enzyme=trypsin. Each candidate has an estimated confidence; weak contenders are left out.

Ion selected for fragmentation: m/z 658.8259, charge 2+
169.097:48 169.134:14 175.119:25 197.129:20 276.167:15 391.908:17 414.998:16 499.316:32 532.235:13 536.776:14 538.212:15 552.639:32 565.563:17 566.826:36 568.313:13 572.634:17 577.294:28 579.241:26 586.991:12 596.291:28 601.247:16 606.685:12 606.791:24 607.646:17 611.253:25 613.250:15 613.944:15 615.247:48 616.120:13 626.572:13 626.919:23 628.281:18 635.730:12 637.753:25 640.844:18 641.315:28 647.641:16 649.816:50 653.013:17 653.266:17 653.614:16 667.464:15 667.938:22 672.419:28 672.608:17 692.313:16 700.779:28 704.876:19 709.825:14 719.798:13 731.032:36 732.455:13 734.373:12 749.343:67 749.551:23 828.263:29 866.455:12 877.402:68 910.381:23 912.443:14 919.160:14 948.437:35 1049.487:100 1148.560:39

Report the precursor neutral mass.
First m/z − 1.00728, then × 2: 1315.637 Da.

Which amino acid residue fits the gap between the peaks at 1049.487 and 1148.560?
A gap of 99.073 fits valine (V), residue mass 99.068.

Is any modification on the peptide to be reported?
Nope.

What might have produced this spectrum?
APVTAQGDTAETR
Probability correct: 99%

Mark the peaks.
175.119  y1
276.167  y2
577.294  y5
749.343  y7
877.402  y8
948.437  y9
1049.487  y10
1148.560  y11
169.097  b2
568.313  b6
912.443  b10
649.816  prec-H2O++